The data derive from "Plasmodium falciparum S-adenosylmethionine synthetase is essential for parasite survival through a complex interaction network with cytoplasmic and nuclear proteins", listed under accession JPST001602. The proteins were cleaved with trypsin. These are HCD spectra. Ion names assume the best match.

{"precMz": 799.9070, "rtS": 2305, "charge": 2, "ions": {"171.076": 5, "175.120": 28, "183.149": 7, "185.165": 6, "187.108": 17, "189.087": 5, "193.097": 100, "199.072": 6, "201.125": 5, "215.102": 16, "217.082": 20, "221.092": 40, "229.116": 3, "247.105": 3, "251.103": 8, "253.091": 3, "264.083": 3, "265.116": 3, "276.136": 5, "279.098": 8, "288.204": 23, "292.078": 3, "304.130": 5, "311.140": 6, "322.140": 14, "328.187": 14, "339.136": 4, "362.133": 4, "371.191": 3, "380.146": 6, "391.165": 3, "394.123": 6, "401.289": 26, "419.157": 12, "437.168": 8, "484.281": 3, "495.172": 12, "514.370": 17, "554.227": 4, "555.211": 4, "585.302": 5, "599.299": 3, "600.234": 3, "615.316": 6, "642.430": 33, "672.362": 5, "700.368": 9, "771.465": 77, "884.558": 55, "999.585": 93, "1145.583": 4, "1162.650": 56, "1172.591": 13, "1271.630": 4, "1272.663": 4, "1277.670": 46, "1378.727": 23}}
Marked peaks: y1 +R = 175.120 | y2 +L = 288.204 | y3 +I = 401.289 | y4 +I = 514.370 | y5 +Q = 642.430 | y6 +E = 771.465 | y7 +L = 884.558 | y8 +D = 999.585 | y9 +Y = 1162.650 | y10 +D = 1277.670 | y11 +T = 1378.727 | b2 +GY = 221.092 | b3 +T = 322.140 | b4 +D = 437.168 | b5 +Y = 600.234 | b3-H2O = 304.130 | b4-H2O = 419.157 | a2 = 193.097 | internal TD-CO = 189.087 | internal TD-H2O = 199.072 | internal TD = 217.082 | internal DY-CO = 251.103 | internal DY = 279.098 | internal YTD-H2O = 362.133 | internal LEQ = 371.191 | internal YTD = 380.146 | internal DYD = 394.123 | internal LEQI = 484.281 | internal TDYD = 495.172
Likeliest peptide: GYTDYDLEQIILR 99%
Modified residues: none; Calculated monoisotopic mass: 1597.7988 Da; Error: +0.4 ppm; Matched intensity: 82%; Bond coverage: 11 of 12; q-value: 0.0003